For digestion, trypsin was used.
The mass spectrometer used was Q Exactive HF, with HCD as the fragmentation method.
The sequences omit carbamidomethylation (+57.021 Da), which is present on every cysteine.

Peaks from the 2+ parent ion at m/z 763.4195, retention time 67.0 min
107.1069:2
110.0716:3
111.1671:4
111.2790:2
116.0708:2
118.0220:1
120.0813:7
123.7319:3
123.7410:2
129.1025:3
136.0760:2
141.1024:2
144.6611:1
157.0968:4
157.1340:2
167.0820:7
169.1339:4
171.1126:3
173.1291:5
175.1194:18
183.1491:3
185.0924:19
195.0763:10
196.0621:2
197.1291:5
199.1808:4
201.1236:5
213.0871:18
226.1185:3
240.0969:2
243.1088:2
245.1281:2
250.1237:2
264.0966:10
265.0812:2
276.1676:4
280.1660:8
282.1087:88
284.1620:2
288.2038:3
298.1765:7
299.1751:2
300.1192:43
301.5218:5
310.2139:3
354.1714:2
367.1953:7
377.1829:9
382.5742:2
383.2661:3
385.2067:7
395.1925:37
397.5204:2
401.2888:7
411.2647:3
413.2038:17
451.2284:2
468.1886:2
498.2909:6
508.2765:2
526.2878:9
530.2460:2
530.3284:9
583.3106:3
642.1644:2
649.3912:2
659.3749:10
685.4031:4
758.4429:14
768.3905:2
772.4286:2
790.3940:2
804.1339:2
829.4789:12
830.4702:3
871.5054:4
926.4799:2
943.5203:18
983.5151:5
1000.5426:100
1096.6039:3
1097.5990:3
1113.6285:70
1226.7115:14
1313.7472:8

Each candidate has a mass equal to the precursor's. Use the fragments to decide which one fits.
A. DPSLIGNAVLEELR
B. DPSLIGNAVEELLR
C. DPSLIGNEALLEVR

Best fit: B
In terms of matched b and y ions, the counts are 16 for A, 18 for B and 12 for C.

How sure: confident
Identified fragments:
- y_1, 175.1194
- y_2, 288.2038
- y_3, 401.2888
- y_4, 530.3284
- y_5, 659.3749
- y_6, 758.4429
- y_7, 829.4789
- y_8, 943.5203
- y_9, 1000.5426
- y_10, 1113.6285
- y_11, 1226.7115
- y_12, 1313.7472
- b_2, 213.0871
- b_3, 300.1192
- b_4, 413.2038
- b_5, 526.2878
- b_6, 583.3106
- b_8, 768.3905
- y_9-NH3, 983.5151
- y_10-NH3, 1096.6039
- b_2-H2O, 195.0763
- b_3-H2O, 282.1087
- b_4-H2O, 395.1925
- b_5-H2O, 508.2765
- a_2, 185.0924
- a_4, 385.2067
- a_5, 498.2909
- internal IG, 171.1126
- internal SL-CO, 173.1291
- internal SL, 201.1236
- internal GNA, 243.1088
- internal PSL-H2O, 280.1660
- internal PSL, 298.1765
- y_10-NH3+i, 1097.5990